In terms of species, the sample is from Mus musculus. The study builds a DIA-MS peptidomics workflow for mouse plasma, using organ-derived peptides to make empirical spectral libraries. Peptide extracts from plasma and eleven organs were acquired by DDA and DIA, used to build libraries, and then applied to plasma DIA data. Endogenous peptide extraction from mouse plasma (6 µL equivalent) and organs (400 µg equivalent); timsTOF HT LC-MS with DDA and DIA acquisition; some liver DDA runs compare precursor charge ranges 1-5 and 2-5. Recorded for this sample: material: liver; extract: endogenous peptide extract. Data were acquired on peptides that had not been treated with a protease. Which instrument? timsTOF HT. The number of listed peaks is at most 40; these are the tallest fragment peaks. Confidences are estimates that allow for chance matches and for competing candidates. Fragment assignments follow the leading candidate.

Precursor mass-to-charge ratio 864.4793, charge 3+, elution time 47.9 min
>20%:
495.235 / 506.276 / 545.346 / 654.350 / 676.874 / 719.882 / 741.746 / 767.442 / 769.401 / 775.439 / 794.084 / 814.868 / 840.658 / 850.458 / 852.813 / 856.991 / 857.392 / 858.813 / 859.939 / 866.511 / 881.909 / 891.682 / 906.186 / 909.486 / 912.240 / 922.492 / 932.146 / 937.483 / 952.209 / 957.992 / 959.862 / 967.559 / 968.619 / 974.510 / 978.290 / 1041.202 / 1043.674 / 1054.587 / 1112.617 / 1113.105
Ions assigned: 654.350: y5; 767.442: y6; 866.511: y7; 967.559: y8; 1054.587: y9; 506.276: b5; 719.882: b14²⁺; 858.813: p-NH3³⁺
Leading candidate: TPAVHASLDKFLASVSTVLTSKYR (tentative); else TPAVHASLDKFIASVSTVLTSKYR (tentative)
Mass alone cannot separate the I and L versions.
Observed mass: 2590.416 Da